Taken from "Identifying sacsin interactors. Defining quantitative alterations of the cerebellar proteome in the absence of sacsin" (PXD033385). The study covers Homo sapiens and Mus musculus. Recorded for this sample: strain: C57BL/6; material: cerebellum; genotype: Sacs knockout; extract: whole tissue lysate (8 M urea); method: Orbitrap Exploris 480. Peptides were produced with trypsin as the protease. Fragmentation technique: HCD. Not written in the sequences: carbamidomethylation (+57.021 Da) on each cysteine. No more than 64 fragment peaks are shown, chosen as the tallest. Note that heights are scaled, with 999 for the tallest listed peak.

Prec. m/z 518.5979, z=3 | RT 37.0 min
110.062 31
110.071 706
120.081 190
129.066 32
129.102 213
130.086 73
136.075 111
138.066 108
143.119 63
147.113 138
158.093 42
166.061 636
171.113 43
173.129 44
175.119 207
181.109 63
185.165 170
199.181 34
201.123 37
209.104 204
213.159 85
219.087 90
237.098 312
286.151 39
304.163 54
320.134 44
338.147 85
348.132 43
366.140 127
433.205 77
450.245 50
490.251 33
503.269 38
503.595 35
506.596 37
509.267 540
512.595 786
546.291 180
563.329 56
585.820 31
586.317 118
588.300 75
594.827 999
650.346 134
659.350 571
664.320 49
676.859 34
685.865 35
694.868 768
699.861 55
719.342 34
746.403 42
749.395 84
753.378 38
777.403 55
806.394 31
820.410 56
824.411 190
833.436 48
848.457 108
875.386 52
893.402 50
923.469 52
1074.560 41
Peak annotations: imm(H) (110.071); imm(F) (120.081); a1 (138.066); y1-NH3 (158.093); b1 (166.061); y1 (175.119); a2 (209.104); b2-H2O (219.087); b2 (237.098); y2-NH3 (286.151); a3 (338.147); b3-H2O (348.132); b3 (366.140); y3 (450.245); precursor-H2O^3 (512.595); y4 (563.329); y10-H2O^2 (585.820); y10-NH3^2 (586.317); y10^2 (594.827); y11-H2O^2 (650.346); y11^2 (659.350); y12-H2O^2 (685.865); y12^2 (694.868); y6 (749.395); y7 (848.457); y9-NH3 (1074.560)
First choice: (+27.99)-HAEPSRVGELFQR
Certainty: favoured
Neutral mass: 1552.772 Da